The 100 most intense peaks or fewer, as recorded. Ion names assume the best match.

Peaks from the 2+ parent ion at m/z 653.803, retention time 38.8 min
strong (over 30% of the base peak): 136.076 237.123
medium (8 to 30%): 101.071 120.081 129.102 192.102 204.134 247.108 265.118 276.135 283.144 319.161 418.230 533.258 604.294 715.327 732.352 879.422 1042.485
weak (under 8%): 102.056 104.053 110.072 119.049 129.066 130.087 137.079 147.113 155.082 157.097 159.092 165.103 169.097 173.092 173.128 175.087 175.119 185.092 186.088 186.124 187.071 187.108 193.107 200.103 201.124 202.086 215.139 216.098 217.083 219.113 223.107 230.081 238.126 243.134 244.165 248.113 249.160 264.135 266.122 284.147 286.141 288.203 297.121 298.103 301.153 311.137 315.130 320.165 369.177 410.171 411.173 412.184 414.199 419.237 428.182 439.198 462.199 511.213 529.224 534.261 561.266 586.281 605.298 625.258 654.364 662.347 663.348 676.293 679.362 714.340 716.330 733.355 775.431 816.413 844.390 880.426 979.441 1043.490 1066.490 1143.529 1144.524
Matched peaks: immonium Y at 136.076, a2 at 237.123, y2 at 204.134, y6 at 604.294, immonium F at 120.081, b2-H2O at 247.108, b2 at 265.118, y3 at 319.161, y8 at 879.422, y1-H2O at 129.102, internal-YF-CO at 283.144, y9 at 1042.485, y4 at 418.230, y7-NH3 at 715.327, y5 at 533.258, y7 at 732.352, internal-FQ at 276.135, immonium Q at 101.071, y8 13C at 880.426, y1 at 147.113, immonium Y 13C at 137.079, b3-H2O at 410.171, y9 13C at 1043.490, internal-QAD at 315.130, a2 13C at 238.126, y7-H2O at 714.340, y6 13C at 605.298, y1-NH3 at 130.087, internal-YFQ at 439.198, internal-FQAD at 462.199, internal-YF at 311.137, y2-H2O at 186.124, y7-NH3 13C at 716.330, y10 at 1143.529, y7 13C at 733.355, y3-H2O at 301.153, internal-QA at 200.103, internal-YF-CO 13C at 284.147, y4 13C at 419.237, b2 13C at 266.122, y3 13C at 320.165, b2-H2O 13C at 248.113, y2-NH3 at 187.108, y5 13C at 534.261, internal-QADV at 414.199, internal-TYF at 412.184, internal-AD at 187.071, y10 13C at 1144.524, internal-ADV at 286.141, b3 at 428.182, y6-H2O at 586.281, b3-H2O 13C at 411.173
Best hit: YTYFQADVDGK
Reliability: confident, 99%
PTMs: none; Chemical formula: C60H83N13O20; Theoretical neutral mass: 1305.5877 Da; Intensity explained: 76%; Bonds covered: 10 of 10; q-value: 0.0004; From protein: Secretory 24CD, isoform C (Sec24CD, M9PC99)

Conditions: Derived from Drosophila melanogaster. Sample details: strain: w1118; material: ovary; genotype: wild type (control); time: 3-5 days old; treatment: Nxf3 immunoprecipitation; extract: anti-Nxf3 immunoprecipitate, on-bead trypsin digest. Digest: trypsin. Instrument = Q Exactive HF; fragmentation = HCD.